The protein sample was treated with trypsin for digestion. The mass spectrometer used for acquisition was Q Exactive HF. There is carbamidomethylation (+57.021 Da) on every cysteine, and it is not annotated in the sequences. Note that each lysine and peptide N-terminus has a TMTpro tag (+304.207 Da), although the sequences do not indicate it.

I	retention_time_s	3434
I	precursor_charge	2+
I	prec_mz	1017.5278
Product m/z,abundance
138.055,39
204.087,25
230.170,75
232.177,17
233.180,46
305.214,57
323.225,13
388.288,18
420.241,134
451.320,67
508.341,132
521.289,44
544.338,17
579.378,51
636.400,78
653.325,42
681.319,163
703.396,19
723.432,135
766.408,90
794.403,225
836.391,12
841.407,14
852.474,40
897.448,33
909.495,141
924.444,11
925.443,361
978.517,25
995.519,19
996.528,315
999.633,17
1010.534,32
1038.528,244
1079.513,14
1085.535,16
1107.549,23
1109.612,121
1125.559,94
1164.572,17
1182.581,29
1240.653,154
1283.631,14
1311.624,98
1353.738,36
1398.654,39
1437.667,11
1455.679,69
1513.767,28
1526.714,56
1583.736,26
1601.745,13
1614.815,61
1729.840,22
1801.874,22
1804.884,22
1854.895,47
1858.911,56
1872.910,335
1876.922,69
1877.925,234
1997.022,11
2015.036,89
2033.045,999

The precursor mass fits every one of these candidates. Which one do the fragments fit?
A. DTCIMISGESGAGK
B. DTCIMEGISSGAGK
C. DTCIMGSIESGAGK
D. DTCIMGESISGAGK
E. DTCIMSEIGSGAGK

Option A. b and y ion matches: 26 for A, 20 for B, 22 for C, 20 for D and 20 for E.

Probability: 0.99
Ion assignments: intact tag at 305.214, b1 at 420.241, y1 at 451.320, y2 at 508.341, b2 at 521.289, y3 at 579.378, y4 at 636.400, a3 at 653.325, b3 at 681.319, y5 at 723.432, a4 at 766.408, b4 at 794.403, y6 at 852.474, a5 at 897.448, y7 at 909.495, b5 at 925.443, y8-18 at 978.517, y8 at 996.528, a6 at 1010.534, b6 at 1038.528, b7-18 at 1107.549, y9 at 1109.612, b7 at 1125.559, b8-18 at 1164.572, b8 at 1182.581, y10 at 1240.653, a9 at 1283.631, b9 at 1311.624, y11 at 1353.738, b10 at 1398.654, b11-18 at 1437.667, b11 at 1455.679, y12 at 1513.767, b12 at 1526.714, b13 at 1583.736, y13 at 1614.815